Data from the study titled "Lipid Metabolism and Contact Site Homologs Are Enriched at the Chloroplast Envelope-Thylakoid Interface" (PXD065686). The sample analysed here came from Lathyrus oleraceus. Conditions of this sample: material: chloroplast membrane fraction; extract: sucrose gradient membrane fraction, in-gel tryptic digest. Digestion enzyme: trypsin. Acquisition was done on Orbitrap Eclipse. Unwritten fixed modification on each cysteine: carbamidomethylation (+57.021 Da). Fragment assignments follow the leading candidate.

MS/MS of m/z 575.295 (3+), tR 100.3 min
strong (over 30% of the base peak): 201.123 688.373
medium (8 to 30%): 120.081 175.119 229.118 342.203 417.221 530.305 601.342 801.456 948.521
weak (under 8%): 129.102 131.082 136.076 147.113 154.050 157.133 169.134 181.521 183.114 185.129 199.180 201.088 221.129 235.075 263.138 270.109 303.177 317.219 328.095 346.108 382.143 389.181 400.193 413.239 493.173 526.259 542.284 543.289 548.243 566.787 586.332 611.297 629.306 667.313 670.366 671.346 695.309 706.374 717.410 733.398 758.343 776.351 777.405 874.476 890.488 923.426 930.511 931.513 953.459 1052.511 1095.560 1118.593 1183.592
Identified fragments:
175.12	y1
303.18	y2
417.22	y3
530.31	y4
601.34	y5
688.37	y6
801.46	y7
948.52	y8
1095.56	y9
229.12	b2
342.20	b3
413.24	b4
542.28	b5
776.35	b7
923.43	b8
400.19	y3-NH3
670.37	y6-H2O
671.35	y6-NH3
930.51	y8-H2O
1118.59	y10-CH4SO
611.30	b6-H2O
758.34	b7-H2O
201.12	a2
157.13	LA-CO internal
185.13	LA internal
201.09	AE internal
235.08	SM(+15.99) internal
382.14	SM(+15.99)F internal
120.08	F immonium
Rank 1: DLLAESM(+15.99)FLSALNQR (0.99)
Share of listed intensity explained: 77%; Species: Pisum sativum